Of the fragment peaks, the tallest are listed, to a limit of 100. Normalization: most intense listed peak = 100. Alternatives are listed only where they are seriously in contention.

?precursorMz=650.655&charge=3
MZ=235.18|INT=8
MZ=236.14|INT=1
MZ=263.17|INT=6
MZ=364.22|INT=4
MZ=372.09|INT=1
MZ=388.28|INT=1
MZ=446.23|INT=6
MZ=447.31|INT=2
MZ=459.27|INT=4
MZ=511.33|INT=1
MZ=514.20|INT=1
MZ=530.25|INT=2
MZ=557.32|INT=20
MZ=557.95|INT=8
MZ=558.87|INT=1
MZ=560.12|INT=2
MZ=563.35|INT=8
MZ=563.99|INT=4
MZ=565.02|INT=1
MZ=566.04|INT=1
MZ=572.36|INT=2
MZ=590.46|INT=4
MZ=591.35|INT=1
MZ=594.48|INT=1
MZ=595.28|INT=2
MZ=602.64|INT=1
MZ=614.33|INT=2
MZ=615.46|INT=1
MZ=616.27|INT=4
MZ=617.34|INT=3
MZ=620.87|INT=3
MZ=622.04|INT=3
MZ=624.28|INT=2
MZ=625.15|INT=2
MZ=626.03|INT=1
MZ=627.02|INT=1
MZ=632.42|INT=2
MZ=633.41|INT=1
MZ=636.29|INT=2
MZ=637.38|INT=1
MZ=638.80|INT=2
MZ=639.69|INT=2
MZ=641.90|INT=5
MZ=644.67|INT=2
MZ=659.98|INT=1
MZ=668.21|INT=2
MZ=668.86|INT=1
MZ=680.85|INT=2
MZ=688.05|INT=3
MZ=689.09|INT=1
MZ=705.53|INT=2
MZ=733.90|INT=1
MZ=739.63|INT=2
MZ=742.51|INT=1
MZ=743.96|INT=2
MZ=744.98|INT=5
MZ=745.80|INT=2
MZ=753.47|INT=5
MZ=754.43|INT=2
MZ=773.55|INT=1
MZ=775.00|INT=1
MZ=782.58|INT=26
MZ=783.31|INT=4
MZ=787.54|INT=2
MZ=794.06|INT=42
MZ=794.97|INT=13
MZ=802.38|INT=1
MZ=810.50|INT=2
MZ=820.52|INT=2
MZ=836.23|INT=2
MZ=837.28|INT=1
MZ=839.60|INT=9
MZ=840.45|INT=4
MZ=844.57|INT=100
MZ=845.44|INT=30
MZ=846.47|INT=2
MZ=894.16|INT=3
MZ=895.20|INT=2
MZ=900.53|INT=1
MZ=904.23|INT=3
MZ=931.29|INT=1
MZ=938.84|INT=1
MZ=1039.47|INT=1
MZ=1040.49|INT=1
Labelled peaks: 235.18 [a2] | 263.17 [b2] | 364.22 [b3] | 459.27 [y4] | 557.32 [y16-H2O(3+)] | 688.05 [y13(2+)] | 794.06 [y15(2+)] | 844.57 [y16(2+)]
Call: YVTPDGEEEGMGIIPSKK
ID confidence: 99%
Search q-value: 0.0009

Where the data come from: Derived from Magallana gigas. Protease used: trypsin. The fragment scans are low resolution (about ±0.5 m/z).